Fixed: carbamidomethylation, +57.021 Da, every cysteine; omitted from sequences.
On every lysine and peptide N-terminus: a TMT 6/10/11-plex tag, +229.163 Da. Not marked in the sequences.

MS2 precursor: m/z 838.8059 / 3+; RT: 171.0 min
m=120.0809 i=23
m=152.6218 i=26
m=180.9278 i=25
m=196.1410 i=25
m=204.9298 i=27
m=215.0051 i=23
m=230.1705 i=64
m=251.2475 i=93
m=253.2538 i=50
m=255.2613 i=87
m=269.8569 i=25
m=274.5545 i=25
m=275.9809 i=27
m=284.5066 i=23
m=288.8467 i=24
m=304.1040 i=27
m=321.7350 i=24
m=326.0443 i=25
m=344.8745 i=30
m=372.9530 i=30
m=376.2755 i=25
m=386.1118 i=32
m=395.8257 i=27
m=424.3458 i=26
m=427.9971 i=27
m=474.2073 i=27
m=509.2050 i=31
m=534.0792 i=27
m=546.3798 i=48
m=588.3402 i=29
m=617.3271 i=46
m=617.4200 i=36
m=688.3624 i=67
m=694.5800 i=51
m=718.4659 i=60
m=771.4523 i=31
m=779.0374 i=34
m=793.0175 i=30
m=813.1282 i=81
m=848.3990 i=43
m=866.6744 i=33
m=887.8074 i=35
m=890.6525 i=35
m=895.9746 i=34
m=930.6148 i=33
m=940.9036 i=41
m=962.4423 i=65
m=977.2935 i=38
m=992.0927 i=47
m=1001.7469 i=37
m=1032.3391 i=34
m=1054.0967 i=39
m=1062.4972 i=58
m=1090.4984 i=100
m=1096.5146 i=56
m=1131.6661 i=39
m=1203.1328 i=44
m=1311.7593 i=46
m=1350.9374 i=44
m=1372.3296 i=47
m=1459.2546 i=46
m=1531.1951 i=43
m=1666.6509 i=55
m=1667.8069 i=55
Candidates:
* GLCGACNQPVIGQVITALGK: very high, 99%
Modifications: only the fixed ones; Formula: C103[13C]8H190N28[15N]2O31S2; Explained intensity: 25%; Backbone bonds with an ion: 10 of 19; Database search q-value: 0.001; Taxon: Mytilus galloprovincialis; Observed mass: 2513.396 Da
Assignments:
1090.4984 → b8
688.3624 → b5
962.4423 → b7
230.1705 → whole tag
718.4659 → y5
1062.4972 → a8
546.3798 → y3
617.3271 → b4
848.3990 → b6
617.4200 → y4
930.6148 → y7
376.2755 → y1

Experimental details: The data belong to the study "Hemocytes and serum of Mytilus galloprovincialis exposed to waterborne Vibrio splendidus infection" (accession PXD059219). The sample analysed here came from Mytilus galloprovincialis. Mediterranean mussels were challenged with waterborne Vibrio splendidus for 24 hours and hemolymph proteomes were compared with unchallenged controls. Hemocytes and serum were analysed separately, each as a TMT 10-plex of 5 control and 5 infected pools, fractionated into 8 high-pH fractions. Recorded for this sample: run type: fraction series; material: hemocytes; tmt mix: 5 control and 5 Vibrio splendidus infected pools; fraction: high pH fraction 8. Proteins were proteolysed with trypsin. The instrument was LTQ Orbitrap Elite.